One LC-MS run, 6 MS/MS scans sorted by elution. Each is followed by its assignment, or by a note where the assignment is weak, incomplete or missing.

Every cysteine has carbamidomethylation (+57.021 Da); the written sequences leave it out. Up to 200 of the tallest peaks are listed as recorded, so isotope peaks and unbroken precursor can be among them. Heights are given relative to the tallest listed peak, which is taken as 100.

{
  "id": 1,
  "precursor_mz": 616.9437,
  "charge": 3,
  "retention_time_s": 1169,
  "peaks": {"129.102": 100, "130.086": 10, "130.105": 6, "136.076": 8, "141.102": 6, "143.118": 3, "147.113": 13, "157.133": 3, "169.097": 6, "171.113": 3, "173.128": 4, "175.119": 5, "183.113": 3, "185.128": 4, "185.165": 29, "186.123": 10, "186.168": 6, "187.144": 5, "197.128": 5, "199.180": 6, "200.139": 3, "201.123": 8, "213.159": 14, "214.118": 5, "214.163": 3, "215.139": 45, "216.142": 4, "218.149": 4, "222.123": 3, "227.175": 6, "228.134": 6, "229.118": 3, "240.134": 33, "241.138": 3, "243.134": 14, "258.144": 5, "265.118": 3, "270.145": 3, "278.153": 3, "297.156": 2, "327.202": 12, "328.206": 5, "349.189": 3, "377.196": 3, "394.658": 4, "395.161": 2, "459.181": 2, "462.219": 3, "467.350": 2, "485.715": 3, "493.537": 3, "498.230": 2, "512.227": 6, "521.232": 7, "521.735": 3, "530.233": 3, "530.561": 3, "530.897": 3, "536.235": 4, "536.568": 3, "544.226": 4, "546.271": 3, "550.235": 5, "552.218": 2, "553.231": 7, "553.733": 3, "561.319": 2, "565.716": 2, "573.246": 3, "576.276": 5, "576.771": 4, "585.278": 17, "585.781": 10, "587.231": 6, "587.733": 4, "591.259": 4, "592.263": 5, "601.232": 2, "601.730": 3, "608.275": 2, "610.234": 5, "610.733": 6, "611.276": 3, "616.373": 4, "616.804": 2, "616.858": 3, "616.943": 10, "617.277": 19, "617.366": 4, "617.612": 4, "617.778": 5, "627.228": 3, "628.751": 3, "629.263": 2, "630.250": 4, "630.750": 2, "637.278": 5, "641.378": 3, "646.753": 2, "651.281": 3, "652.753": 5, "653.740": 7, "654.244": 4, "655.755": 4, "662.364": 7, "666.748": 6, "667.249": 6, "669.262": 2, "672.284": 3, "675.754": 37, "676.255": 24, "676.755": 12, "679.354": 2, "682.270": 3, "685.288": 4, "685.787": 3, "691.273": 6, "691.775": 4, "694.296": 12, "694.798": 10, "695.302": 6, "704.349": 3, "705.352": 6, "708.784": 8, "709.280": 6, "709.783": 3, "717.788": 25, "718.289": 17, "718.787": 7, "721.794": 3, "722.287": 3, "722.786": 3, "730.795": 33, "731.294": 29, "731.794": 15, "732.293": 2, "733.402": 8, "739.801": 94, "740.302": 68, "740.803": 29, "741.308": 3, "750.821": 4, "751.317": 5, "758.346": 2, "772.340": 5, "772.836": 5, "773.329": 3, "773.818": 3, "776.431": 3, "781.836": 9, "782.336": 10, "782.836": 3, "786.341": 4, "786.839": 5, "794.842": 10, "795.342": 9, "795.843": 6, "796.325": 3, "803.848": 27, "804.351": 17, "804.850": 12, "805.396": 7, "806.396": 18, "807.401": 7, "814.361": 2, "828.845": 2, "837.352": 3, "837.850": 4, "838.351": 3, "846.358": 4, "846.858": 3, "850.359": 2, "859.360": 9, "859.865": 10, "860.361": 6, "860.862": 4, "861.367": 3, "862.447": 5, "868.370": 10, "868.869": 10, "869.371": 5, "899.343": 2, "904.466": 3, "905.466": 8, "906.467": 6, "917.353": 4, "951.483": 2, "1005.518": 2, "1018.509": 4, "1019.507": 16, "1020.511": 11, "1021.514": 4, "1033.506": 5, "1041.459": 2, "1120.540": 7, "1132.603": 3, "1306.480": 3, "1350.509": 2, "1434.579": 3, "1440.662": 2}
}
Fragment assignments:
147.113	y1+ +K
278.153	y2+ +M
349.189	y3+ +A
637.278	y5+ +CQ
917.353	y7+ +E[+37.9469]I
459.181	y7++
655.755	y10++ +TYE
691.273	y11++ +A
739.801	y12++ +P
493.537	y12+++
803.848	y13++ +K
536.235	y13+++
868.370	y14++ +E
243.134	b2+ +LE
550.235	b9++
750.821	b12++ +ICQ
786.341	b13++ +A
129.102	y1-H2O+
130.086	y1-NH3+
899.343	y7-H2O+
646.753	y10-H2O++
682.270	y11-H2O++
730.795	y12-H2O++
794.842	y13-H2O++
859.360	y14-H2O++
215.139	a2+
616.943	precursor+++
270.145	internal PAT
136.076	Imm-Y
130.105	y1-H2O+ isotope
216.142	a2+ isotope
536.568	y13+++ isotope
617.277	precursor+++ isotope
617.612	precursor+++ 2nd isotope
691.775	y11++ isotope
731.294	y12-H2O++ isotope
731.794	y12-H2O++ 2nd isotope
732.293	y12-H2O++ 3rd isotope
740.302	y12++ isotope
740.803	y12++ 2nd isotope
741.308	y12++ 3rd isotope
751.317	b12++ isotope
786.839	b13++ isotope
795.342	y13-H2O++ isotope
795.843	y13-H2O++ 2nd isotope
804.351	y13++ isotope
804.850	y13++ 2nd isotope
859.865	y14-H2O++ isotope
860.361	y14-H2O++ 2nd isotope
860.862	y14-H2O++ 3rd isotope
868.869	y14++ isotope
869.371	y14++ 2nd isotope
Proposed peptide: LEKPATYEEICQAMK and a calcium ion in place of two protons (+37.947 Da), position not fixed by the fragments - 0.90

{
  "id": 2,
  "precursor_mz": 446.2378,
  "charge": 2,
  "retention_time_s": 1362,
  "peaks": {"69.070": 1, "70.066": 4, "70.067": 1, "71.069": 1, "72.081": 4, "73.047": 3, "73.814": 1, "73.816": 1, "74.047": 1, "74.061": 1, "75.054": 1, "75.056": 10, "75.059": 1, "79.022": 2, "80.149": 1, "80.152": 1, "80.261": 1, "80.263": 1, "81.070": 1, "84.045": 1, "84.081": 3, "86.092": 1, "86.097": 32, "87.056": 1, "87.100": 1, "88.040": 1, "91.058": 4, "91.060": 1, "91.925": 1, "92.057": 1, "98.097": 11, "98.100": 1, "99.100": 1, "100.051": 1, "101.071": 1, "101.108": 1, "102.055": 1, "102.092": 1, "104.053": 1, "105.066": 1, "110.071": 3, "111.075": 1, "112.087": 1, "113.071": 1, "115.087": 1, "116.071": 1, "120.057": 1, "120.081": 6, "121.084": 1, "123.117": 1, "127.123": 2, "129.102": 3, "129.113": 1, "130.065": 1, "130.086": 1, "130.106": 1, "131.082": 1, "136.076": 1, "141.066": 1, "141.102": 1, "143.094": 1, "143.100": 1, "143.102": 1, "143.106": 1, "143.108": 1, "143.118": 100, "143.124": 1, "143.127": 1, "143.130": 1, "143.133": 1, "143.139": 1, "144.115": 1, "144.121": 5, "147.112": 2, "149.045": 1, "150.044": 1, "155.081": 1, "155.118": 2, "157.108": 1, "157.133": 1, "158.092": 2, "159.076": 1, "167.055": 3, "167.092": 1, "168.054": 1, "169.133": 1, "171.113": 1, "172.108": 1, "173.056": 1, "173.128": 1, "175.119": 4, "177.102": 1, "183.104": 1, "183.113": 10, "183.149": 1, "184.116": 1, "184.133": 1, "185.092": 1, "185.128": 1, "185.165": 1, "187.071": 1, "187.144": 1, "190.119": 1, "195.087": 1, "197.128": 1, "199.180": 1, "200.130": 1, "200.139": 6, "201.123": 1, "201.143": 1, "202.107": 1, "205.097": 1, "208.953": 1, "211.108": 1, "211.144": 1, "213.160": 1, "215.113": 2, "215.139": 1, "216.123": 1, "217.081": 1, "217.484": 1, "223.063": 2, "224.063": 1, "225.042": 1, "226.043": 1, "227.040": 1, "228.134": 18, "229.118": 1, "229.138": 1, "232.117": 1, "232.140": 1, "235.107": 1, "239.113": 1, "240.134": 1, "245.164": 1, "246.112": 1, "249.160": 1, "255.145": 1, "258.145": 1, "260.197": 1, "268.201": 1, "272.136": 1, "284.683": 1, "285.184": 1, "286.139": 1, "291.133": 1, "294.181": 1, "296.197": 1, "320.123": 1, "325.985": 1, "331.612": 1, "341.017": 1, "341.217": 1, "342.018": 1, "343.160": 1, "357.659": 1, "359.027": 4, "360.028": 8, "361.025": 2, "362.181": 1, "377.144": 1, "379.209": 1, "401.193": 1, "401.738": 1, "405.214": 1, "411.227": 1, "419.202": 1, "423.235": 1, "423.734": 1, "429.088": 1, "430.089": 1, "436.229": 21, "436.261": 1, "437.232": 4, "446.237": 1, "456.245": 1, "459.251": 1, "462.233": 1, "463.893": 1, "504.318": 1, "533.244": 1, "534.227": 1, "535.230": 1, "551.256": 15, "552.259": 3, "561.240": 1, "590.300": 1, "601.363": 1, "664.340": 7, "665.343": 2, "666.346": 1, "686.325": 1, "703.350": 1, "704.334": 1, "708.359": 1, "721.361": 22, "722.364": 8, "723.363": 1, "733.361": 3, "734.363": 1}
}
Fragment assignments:
175.119	y1+ +R
436.229	y3+ +W[+3.9949]A
551.256	y4+ +D
664.340	y5+ +L
228.134	b2+ +NL
341.217	b3+ +L
456.245	b4+ +D
157.108	y1-H2O+
158.092	y1-NH3+
419.202	y3-NH3+
533.244	y4-H2O+
534.227	y4-NH3+
211.108	b2-NH3+
87.056	a1+
200.139	a2+
446.237	precursor++
377.144	internal DW[+3.9949]A
86.097	Imm-L/I
88.040	Imm-D
112.087	Imm-R-NH3
129.113	Imm-R
87.100	Imm-L/I isotope
201.143	a2+ isotope
229.138	b2+ isotope
437.232	y3+ isotope
535.230	y4-NH3+ isotope
552.259	y4+ isotope
665.343	y5+ isotope
666.346	y5+ 2nd isotope
Proposed peptide: NLLDW[+3.9949]AR - 0.85; alternatively something unlisted - 0.15

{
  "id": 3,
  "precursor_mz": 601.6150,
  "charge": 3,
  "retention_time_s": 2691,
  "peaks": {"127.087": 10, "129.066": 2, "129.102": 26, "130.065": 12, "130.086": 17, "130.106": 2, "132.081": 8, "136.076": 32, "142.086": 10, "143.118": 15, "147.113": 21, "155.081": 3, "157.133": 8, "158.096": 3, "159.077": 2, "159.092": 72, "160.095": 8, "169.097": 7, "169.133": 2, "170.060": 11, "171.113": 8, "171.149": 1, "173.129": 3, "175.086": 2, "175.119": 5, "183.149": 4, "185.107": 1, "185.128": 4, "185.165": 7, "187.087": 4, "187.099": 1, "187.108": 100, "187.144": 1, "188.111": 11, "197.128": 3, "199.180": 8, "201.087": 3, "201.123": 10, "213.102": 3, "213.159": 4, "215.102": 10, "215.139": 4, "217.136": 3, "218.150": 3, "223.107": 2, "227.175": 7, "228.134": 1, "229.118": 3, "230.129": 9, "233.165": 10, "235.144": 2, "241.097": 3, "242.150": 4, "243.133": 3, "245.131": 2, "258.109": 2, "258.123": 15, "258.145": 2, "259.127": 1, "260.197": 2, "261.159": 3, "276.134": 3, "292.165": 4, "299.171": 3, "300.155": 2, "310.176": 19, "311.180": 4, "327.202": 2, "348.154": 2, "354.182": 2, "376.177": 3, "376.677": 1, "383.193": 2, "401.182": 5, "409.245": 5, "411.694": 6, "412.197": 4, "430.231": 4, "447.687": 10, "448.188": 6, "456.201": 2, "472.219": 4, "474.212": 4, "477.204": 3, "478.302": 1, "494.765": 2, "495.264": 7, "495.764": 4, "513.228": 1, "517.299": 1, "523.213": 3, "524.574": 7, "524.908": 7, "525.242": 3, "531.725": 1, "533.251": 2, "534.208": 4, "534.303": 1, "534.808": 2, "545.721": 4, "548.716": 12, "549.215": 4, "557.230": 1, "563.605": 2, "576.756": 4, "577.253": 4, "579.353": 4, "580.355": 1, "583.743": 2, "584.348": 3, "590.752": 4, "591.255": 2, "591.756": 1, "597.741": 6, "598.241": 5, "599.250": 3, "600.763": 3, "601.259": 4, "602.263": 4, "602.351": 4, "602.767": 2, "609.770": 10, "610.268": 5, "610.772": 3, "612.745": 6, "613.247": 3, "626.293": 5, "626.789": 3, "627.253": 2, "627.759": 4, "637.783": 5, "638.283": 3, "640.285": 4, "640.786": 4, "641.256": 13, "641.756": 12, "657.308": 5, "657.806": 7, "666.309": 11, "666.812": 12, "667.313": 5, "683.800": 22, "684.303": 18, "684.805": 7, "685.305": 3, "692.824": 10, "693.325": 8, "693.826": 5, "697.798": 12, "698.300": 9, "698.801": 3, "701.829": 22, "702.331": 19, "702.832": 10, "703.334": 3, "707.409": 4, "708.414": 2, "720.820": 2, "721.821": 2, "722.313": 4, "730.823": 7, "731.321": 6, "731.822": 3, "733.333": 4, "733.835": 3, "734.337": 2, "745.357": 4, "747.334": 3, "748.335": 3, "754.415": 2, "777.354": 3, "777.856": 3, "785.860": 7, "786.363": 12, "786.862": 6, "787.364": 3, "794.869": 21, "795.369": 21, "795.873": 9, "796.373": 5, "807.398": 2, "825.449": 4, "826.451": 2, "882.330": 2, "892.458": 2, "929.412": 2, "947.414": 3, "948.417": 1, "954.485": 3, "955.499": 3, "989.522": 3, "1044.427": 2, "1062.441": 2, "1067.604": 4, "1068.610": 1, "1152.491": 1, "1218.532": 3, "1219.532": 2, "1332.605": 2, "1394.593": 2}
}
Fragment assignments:
147.113	y1+ +K
310.176	y2+ +Y
409.245	y3+ +V
579.353	y5+ +GL
707.409	y6+ +Q
947.414	y8+ +SD[+37.9469]
474.212	y8++
1062.441	y9+ +D
531.725	y9++
1218.532	y11+ +GV
609.770	y11++
666.309	y12++ +I
701.829	y13++ +A
794.869	y14++ +W
215.102	b2+ +DV
401.182	b3+ +W
472.219	b4+ +A
1394.593	b13+
129.102	y1-H2O+
130.086	y1-NH3+
292.165	y2-H2O+
929.412	y8-H2O+
1044.427	y9-H2O+
523.213	y9-NH3++
657.308	y12-H2O++
692.824	y13-H2O++
785.860	y14-H2O++
786.363	y14-NH3++
187.108	a2+
143.118	internal IG-CO
157.133	internal AI-CO
171.113	internal IG
185.128	internal AI
185.165	internal LV-CO
213.159	internal LV
230.129	internal WA-CO
242.150	internal AIG
258.123	internal WA
299.171	internal QGL
136.076	Imm-Y
159.092	Imm-W
130.106	y1-H2O+ isotope
160.095	Imm-W isotope
188.111	a2+ isotope
259.127	internal WA isotope
311.180	y2+ isotope
580.355	y5+ isotope
610.268	y11++ isotope
610.772	y11++ 2nd isotope
657.806	y12-H2O++ isotope
666.812	y12++ isotope
667.313	y12++ 2nd isotope
693.325	y13-H2O++ isotope
693.826	y13-H2O++ 2nd isotope
702.331	y13++ isotope
702.832	y13++ 2nd isotope
703.334	y13++ 3rd isotope
708.414	y6+ isotope
786.862	y14-NH3++ isotope
787.364	y14-NH3++ 2nd isotope
795.369	y14++ isotope
795.873	y14++ 2nd isotope
796.373	y14++ 3rd isotope
948.417	y8+ isotope
1219.532	y11+ isotope
Proposed peptide: DVWAIGVDSDQGLVYK with a calcium ion in place of two protons (+37.947 Da); the site is not settled - 0.90

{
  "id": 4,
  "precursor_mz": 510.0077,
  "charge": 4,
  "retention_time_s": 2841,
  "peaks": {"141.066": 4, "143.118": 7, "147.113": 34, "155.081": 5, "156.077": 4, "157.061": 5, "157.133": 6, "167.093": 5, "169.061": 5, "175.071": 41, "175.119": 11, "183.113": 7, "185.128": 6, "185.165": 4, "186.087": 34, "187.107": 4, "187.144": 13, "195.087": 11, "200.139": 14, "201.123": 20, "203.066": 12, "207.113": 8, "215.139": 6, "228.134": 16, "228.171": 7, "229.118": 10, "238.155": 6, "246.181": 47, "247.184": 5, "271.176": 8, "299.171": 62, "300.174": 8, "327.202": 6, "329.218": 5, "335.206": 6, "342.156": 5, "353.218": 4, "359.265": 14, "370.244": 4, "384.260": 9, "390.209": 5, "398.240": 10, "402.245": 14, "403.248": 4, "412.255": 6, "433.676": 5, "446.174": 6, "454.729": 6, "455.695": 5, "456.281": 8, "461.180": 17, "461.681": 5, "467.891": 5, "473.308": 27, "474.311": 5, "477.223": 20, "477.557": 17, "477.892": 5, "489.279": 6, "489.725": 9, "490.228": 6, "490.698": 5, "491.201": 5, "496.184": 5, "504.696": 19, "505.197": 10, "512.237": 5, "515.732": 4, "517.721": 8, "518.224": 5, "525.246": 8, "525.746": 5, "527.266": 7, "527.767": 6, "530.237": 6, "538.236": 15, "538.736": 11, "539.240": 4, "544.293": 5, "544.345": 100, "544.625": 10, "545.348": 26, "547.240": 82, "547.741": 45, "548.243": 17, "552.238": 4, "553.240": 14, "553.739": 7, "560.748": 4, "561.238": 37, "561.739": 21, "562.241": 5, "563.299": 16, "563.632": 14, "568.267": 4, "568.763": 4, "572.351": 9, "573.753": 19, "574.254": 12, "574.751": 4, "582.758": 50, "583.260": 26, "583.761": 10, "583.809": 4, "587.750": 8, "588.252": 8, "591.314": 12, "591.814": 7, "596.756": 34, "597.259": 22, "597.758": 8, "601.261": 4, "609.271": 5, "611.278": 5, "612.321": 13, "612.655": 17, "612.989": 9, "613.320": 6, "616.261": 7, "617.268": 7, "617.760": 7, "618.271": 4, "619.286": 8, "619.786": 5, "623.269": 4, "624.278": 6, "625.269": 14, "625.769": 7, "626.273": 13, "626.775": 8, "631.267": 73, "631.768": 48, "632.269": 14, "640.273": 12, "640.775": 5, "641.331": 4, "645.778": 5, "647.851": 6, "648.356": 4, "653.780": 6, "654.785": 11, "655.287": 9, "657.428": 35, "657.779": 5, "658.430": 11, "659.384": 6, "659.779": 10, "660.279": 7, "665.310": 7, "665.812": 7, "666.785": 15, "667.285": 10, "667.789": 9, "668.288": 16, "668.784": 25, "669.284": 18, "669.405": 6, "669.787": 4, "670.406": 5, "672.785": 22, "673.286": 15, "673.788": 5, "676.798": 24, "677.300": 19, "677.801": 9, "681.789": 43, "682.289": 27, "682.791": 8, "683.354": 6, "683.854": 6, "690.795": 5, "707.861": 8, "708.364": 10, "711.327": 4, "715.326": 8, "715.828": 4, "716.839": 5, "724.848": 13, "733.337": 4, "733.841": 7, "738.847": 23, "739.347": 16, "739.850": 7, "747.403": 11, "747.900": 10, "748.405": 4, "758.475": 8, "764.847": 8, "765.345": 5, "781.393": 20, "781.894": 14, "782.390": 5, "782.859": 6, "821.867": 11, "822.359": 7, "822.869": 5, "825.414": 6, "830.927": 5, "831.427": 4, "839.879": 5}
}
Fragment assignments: no ion series assigned
Proposed peptide: no peptide assigned

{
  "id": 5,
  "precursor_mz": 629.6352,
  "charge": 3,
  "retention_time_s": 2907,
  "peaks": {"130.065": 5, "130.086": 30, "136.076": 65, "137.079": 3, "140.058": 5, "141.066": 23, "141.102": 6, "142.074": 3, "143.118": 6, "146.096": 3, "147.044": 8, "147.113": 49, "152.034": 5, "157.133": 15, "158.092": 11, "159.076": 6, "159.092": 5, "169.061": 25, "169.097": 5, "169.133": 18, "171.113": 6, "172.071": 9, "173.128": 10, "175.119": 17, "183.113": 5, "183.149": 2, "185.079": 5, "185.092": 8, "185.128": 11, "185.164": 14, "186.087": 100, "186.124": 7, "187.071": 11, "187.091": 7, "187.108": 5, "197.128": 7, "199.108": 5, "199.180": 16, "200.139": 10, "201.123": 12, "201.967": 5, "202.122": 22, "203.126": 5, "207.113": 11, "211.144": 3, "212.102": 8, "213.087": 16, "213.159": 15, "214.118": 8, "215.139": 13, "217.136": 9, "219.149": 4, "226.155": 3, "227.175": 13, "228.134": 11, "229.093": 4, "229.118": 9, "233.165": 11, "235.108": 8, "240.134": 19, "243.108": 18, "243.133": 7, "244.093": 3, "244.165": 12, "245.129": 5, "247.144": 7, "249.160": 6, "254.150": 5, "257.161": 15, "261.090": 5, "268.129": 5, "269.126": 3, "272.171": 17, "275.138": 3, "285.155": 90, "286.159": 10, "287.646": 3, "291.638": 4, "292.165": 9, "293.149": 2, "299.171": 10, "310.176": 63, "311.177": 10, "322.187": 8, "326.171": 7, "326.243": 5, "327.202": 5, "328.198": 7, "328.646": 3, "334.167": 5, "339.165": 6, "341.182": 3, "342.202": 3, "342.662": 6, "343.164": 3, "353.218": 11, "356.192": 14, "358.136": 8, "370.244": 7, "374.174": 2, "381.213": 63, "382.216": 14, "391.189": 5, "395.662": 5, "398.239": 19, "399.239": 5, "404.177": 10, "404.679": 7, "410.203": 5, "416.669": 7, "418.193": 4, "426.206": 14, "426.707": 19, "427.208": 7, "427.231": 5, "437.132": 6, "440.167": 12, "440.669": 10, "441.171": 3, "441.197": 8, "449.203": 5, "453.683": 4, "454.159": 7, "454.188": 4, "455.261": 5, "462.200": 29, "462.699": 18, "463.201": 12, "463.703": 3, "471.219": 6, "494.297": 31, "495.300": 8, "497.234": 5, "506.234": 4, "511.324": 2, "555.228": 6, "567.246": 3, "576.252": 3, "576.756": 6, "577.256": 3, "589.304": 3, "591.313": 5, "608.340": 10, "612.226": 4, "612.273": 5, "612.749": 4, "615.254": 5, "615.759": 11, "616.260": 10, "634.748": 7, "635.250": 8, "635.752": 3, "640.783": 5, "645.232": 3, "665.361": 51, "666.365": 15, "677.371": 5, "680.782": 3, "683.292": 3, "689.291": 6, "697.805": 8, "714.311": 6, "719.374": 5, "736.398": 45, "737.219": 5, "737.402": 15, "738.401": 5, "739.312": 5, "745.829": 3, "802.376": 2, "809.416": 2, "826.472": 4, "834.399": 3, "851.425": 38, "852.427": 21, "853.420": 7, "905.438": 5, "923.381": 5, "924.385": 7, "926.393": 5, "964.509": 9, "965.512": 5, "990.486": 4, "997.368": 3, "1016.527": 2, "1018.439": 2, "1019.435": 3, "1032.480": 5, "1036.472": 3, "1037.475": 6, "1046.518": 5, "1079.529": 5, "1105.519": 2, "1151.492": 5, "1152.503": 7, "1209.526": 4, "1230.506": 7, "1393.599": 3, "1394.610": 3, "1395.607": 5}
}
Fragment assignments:
147.113	y1+ +K
310.176	y2+ +Y
381.213	y3+ +A
494.297	y4+ +I
608.340	y5+ +N
665.361	y6+ +G
736.398	y7+ +A
851.425	y8+ +D
964.509	y9+ +L
615.254	y11++ +PD[+52.9115]
186.087	b2+ +AN
285.155	b3+ +V
398.239	b4+ +L
511.324	b5+ +I
923.381	b8+ +FPD[+52.9115]
1036.472	b9+ +L
1151.492	b10+ +D
1393.599	b13+ +AGN
130.086	y1-NH3+
292.165	y2-H2O+
293.149	y2-NH3+
591.313	y5-NH3+
719.374	y7-NH3+
834.399	y8-NH3+
169.061	b2-NH3+
268.129	b3-NH3+
1019.435	b9-NH3+
158.092	a2+
257.161	a3+
370.244	a4+
157.133	internal IA-CO
159.076	internal DA-CO
172.071	internal GN
185.128	internal IA
185.164	internal VL-CO
186.124	internal NV-CO
187.071	internal DA
199.180	internal LI-CO
200.139	internal NI-CO
201.123	internal LD-CO
207.113	internal AY-CO
213.159	internal VL
214.118	internal NV
227.175	internal LI
228.134	internal NI
229.118	internal LD
235.108	internal AY
243.108	internal AGN
244.093	internal DAG
245.129	internal FP
299.171	internal NIA
326.243	internal VLI
327.202	internal NVL
356.192	internal AGNI
358.136	internal DAGN
136.076	Imm-Y
137.079	Imm-Y isotope
187.091	b2+ isotope
286.159	b3+ isotope
311.177	y2+ isotope
382.216	y3+ isotope
399.239	b4+ isotope
495.300	y4+ isotope
666.365	y6+ isotope
737.402	y7+ isotope
738.401	y7+ 2nd isotope
852.427	y8+ isotope
965.512	y9+ isotope
1152.503	b10+ isotope
1394.610	b13+ isotope
1395.607	b13+ 2nd isotope
Proposed peptide: ANVLIFPDLDAGNIAYK + an iron(III) ion in place of three protons (+52.911 Da) (site open) - 0.90

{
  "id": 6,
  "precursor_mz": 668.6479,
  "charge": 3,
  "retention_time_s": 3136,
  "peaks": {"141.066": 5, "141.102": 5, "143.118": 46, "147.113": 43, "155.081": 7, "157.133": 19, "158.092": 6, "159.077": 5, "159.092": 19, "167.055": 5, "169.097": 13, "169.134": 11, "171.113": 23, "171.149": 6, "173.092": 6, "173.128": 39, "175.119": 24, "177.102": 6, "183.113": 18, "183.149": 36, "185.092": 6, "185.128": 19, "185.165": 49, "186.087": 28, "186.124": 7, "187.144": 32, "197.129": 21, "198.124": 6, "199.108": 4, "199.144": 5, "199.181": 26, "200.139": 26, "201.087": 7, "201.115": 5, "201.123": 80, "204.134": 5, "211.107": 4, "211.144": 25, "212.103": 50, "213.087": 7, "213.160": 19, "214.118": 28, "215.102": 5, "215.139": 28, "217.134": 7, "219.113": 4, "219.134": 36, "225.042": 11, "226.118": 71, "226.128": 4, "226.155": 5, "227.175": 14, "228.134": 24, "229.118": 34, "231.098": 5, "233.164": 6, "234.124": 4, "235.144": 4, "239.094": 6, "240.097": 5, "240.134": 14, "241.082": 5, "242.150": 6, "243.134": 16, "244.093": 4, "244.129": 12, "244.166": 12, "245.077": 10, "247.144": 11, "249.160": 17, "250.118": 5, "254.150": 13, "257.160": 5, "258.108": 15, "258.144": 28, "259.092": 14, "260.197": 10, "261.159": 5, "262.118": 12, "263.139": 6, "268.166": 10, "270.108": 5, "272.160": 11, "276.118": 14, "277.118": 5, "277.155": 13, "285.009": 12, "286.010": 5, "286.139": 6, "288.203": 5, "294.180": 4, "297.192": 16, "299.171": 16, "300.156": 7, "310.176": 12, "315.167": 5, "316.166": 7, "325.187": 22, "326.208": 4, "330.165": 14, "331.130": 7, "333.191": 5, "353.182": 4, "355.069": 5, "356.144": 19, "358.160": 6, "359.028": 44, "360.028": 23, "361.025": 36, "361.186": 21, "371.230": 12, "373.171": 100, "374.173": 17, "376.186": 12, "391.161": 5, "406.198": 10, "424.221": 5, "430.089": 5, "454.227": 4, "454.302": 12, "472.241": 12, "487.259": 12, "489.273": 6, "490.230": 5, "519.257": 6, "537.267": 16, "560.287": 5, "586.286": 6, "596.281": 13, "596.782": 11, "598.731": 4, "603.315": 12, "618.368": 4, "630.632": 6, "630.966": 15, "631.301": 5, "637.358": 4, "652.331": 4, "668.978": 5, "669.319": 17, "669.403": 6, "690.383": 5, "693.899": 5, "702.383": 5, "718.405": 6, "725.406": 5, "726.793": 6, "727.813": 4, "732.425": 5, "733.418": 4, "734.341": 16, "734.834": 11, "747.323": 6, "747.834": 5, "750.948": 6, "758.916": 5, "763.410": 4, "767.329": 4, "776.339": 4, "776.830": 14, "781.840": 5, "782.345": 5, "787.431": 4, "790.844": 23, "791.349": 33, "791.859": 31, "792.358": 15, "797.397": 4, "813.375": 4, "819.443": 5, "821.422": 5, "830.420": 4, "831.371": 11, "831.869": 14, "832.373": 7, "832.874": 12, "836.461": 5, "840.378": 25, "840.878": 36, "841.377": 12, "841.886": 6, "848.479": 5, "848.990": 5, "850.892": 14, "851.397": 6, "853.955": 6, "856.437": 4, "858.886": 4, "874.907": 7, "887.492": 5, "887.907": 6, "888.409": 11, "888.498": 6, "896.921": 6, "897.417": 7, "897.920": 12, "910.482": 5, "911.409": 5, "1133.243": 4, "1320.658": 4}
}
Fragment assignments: no ion series assigned
Proposed peptide: none found

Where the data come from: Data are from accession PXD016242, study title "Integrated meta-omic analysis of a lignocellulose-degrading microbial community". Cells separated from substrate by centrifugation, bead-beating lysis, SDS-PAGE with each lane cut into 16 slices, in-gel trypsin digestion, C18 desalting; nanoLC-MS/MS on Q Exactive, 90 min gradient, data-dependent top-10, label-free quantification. Protease: trypsin. Acquisition: HCD on Q Exactive.